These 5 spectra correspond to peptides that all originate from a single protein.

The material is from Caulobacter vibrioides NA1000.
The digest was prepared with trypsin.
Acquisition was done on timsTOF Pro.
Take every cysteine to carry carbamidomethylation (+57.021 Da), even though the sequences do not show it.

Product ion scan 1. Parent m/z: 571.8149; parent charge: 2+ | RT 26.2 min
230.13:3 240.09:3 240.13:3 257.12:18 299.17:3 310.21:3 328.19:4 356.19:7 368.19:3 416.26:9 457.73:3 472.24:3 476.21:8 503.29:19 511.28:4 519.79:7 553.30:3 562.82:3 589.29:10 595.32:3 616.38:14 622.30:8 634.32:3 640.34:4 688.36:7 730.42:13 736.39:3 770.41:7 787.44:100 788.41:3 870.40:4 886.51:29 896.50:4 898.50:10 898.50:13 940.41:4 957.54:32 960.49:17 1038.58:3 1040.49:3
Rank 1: NAAVGNLSGIAR
Confidence in the match: 99%
Peaks accounted for:
| m/z | ion |
|---|---|
| 416.26 | y4+ |
| 503.29 | y5+ |
| 616.38 | y6+ |
| 730.42 | y7+ |
| 787.44 | y8+ |
| 886.51 | y9+ |
| 957.54 | y10+ |
| 257.12 | b3+ |
| 356.19 | b4+ |
| 640.34 | b7+ |
| 770.41 | y8-NH3+ |
| 240.09 | b3-NH3+ |
| 328.19 | a4+ |
| 299.17 | int AAVG |

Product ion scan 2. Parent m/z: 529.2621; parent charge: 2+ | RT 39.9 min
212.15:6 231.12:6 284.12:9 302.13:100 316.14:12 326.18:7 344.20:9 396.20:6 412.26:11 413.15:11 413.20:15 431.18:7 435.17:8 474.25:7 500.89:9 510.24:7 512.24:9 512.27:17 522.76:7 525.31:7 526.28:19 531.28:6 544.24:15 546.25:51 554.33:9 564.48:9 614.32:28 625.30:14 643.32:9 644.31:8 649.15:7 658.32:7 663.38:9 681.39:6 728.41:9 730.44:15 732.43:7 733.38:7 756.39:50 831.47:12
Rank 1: MVLSDPLPGE
Confidence in the match: 95%
Peaks accounted for:
| m/z | ion |
|---|---|
| 302.13 | y3+ |
| 512.27 | y5+ |
| 231.12 | b2+ |
| 344.20 | b3+ |
| 546.25 | b5+ |
| 643.32 | b6+ |
| 756.39 | b7+ |
| 326.18 | b3-H2O+ |
| 625.30 | b6-H2O+ |
| 413.20 | int LSDP |

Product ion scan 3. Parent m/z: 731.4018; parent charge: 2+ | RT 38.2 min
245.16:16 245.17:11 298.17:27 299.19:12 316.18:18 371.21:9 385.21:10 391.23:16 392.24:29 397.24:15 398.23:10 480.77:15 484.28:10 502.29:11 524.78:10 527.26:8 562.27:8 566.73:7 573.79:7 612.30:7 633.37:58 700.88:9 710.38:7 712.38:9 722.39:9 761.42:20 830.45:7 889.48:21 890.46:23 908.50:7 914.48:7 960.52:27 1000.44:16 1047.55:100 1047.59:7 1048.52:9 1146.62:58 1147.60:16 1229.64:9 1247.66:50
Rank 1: TITVSAQQLQ[+0.9840]FPK
Confidence in the match: 90%
Close rivals: TITVSAQQ[+0.9840]LQFPK 5%
Same sequence; the site is what is uncertain.
Peaks accounted for (best match):
| m/z | ion |
|---|---|
| 391.23 | y3+ |
| 633.37 | y5+ |
| 761.42 | y6+ |
| 889.48 | y7+ |
| 960.52 | y8+ |
| 480.77 | y8++ |
| 1047.55 | y9+ |
| 1146.62 | y10+ |
| 1247.66 | y11+ |
| 502.29 | b5+ |
| 1229.64 | y11-H2O+ |
| 298.17 | b3-H2O+ |
| 397.24 | b4-H2O+ |
| 484.28 | b5-H2O+ |
| 722.39 | prec-H2O++ |

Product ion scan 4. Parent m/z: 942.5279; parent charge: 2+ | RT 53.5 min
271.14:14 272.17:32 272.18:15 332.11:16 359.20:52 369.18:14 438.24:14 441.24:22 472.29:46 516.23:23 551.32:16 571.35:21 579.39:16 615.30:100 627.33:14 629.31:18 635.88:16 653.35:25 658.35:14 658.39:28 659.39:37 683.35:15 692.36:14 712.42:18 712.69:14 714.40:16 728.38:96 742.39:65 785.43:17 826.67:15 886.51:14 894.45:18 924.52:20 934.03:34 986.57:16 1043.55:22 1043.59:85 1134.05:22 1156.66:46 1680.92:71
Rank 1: AVTDDLLLGTNLSVISPR
Confidence in the match: 99%
Peaks accounted for:
| m/z | ion |
|---|---|
| 272.18 | y2+ |
| 359.20 | y3+ |
| 472.29 | y4+ |
| 571.35 | y5+ |
| 658.39 | y6+ |
| 986.57 | y9+ |
| 1043.59 | y10+ |
| 1156.66 | y11+ |
| 615.30 | b6+ |
| 728.38 | b7+ |
| 369.18 | b4-H2O+ |
| 332.11 | int TDD |

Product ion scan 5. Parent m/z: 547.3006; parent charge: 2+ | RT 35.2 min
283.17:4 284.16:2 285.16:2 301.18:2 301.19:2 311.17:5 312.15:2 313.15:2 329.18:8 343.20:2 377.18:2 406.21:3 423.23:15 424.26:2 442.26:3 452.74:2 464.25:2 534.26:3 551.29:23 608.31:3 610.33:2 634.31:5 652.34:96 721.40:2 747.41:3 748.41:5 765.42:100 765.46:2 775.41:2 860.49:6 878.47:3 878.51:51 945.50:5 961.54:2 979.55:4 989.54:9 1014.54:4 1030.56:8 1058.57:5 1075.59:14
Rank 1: NTLLTQFTR
Confidence in the match: 99%
Peaks accounted for:
| m/z | ion |
|---|---|
| 423.23 | y3+ |
| 551.29 | y4+ |
| 652.34 | y5+ |
| 765.42 | y6+ |
| 878.51 | y7+ |
| 979.55 | y8+ |
| 329.18 | b3+ |
| 442.26 | b4+ |
| 406.21 | y3-NH3+ |
| 534.26 | y4-NH3+ |
| 747.41 | y6-H2O+ |
| 860.49 | y7-H2O+ |
| 961.54 | y8-H2O+ |
| 311.17 | b3-H2O+ |
| 312.15 | b3-NH3+ |
| 424.26 | b4-H2O+ |
| 301.19 | a3+ |
| 343.20 | int LTQ |
| 377.18 | int TQF |

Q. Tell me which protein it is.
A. OAR protein (CCNA_00974, A0A0H3C6X0).

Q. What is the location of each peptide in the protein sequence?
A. NAAVGNLSGIAR (433-444), NTLLTQFTR (499-507), MVLSDPLPGE (795-804), TITVSAQQLQFPK (809-821), AVTDDLLLGTNLSVISPR (903-920).

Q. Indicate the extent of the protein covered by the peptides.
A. 62 of 1055 amino acid residues (6%).